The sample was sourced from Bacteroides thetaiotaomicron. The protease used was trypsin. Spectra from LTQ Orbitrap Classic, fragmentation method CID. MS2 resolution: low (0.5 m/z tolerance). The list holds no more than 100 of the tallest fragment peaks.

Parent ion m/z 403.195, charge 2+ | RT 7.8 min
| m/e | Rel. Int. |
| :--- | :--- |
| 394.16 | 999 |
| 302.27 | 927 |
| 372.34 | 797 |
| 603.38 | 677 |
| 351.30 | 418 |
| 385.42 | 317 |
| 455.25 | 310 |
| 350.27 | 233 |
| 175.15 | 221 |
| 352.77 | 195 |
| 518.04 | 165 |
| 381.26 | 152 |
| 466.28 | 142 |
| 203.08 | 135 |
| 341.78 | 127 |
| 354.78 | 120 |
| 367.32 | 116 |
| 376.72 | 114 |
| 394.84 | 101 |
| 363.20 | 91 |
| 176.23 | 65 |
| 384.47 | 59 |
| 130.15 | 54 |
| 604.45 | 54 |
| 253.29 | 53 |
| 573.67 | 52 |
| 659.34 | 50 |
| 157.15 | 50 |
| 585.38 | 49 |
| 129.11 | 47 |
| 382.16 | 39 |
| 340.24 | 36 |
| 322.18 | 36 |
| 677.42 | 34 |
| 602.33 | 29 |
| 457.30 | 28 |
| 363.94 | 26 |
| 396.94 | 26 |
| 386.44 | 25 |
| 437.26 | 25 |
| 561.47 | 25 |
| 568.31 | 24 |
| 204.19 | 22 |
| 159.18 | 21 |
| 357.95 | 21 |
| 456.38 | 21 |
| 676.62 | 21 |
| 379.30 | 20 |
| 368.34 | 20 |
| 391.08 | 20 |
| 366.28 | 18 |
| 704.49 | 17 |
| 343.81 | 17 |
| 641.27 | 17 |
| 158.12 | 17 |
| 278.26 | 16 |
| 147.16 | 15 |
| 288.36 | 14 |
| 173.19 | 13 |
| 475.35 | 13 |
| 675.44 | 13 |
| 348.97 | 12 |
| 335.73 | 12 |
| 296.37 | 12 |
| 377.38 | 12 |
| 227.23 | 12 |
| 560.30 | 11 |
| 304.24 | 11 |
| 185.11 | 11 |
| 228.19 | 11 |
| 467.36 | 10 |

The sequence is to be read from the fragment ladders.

With a charge of 2+, the precursor at m/z 403.195 amounts to 804.375 Da as a neutral molecule.

With water plus a proton (19.018) as the starting point, the y ladder from the C-terminus reads:
y2 204.19: +185.17 = perhaps A + N, or G + K/Q (order unknown)
y3 351.30: +147.11 = F
y4 466.28: +114.98 = D
y5 603.38: +137.10 = H
The last y ion falls 202.00 short of MH+, which corresponds to perhaps A + M, or C + V, or D + S, or T + T (order unknown)

From a start of one proton (1.007), the b ions read from the N-terminal end:
b2 203.08: +202.07 = perhaps A + M, or C + V, or D + S, or T + T (order unknown)
b3 340.24: +137.16 = H
b4 455.25: +115.01 = D
b5 602.33: +147.08 = F
b6 659.34: +57.01 = G
Last b ion to whole peptide (MH+, less water): 128.03 = K/Q

Together the steps give [gap 202.07]HDFG(K/Q), with each open stretch written as its mass.

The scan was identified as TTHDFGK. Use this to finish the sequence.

202.07 = TT (calculated 202.095)
The whole peptide comes to 804.377 Da, against 804.375 measured.

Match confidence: 99%
Annotation: y2 = 204.19, y3 = 351.30, y4 = 466.28, y5 = 603.38, y5^2+ = 302.27, y6^2+ = 352.77, b2 = 203.08, b3 = 340.24, b4 = 455.25, b5 = 602.33, b6 = 659.34, y1-H2O = 129.11, y1-NH3 = 130.15, y5-H2O = 585.38, b3-H2O = 322.18, b4-H2O = 437.26, a2 = 175.15, precursor-H2O^2+ = 394.16, b4 isotope = 456.38, y4 isotope = 467.36, y5 isotope = 604.45